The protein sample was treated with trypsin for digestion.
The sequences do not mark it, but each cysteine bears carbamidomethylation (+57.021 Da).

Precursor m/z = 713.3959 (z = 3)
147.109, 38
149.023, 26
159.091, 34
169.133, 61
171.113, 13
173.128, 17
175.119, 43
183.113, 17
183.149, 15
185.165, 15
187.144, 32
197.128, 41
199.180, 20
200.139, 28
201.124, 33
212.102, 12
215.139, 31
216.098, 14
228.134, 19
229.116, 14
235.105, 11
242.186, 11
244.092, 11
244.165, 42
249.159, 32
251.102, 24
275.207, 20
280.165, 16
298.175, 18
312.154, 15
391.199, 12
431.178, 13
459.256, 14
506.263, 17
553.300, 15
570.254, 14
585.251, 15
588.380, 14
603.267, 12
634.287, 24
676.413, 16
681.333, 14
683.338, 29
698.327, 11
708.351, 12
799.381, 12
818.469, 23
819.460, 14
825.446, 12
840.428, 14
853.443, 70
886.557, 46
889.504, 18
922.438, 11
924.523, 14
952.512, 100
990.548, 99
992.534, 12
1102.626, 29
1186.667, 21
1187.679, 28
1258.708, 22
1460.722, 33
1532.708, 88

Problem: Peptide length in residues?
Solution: It contains 19 residues.

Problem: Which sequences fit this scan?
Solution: {"KYYDLLGVPVTATEAEIKK": 0.99}

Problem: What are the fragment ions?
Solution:
275.207	y2
280.165	internal PVT-H2O
298.175	internal PVT
431.178	internal TEAE
570.254	b4
588.380	y5
683.338	b5
818.469	y7
825.446	a7
853.443	b7
889.504	y8
924.523	a8
952.512	b8
990.548	y9
1186.667	y11
1187.679	y11 iso1

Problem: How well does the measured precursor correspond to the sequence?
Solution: The theoretical m/z is 713.3963, which gives an error of -0.6 ppm.

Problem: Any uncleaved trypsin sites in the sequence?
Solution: Count: 2. Location: after K1 and K18.